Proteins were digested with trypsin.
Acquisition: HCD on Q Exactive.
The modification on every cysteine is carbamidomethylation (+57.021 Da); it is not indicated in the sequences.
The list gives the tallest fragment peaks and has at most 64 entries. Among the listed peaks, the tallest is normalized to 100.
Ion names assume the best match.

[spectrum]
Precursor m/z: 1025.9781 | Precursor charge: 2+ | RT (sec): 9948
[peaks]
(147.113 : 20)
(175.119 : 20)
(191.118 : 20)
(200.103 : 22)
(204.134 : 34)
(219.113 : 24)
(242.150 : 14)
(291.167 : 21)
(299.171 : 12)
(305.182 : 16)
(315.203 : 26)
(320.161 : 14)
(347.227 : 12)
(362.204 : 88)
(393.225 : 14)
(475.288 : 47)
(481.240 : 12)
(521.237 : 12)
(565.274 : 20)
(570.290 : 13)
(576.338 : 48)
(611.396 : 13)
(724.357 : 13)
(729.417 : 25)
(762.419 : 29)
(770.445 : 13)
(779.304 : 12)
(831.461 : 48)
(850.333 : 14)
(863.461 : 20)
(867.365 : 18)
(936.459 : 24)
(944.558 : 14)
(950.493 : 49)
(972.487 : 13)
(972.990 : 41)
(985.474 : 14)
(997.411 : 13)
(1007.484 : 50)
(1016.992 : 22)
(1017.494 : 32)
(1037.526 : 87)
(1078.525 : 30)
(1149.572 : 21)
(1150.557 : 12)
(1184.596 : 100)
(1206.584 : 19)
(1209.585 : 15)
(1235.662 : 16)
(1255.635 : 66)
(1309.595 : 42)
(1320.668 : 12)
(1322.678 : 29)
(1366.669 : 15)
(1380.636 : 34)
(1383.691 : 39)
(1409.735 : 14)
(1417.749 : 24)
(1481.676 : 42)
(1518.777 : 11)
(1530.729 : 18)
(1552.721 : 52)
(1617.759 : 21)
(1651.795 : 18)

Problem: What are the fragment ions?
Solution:
147.113 → y1
204.134 → y2
305.182 → y3
362.204 → y4
475.288 → y5
576.338 → y6
762.419 → y7
863.461 → y8
950.493 → y9
1037.526 → y10
1184.596 → y11
1255.635 → y12
1383.691 → y13
1530.729 → y14
1617.759 → y15
219.113 → b2
320.161 → b3
521.237 → b5
867.365 → b8
1366.669 → y13-NH3
779.304 → b7-NH3
850.333 → b8-NH3
997.411 → b9-NH3
191.118 → a2
200.103 → int QA

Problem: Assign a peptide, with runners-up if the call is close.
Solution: {"AFTNSM(+15.99)QAFSSTWTLGTGK": 0.99}
Likely interfering peptide: GPSSAVATACAAGSNAIGDAFR (2+, m/z 1025.98): y1 175.119, y3 393.225, y5 565.274, b7 570.290, y11 1078.525, y12 1149.572, y13 1309.595, y14 1380.636, y15 1481.676, y16 1552.721, y17 1651.795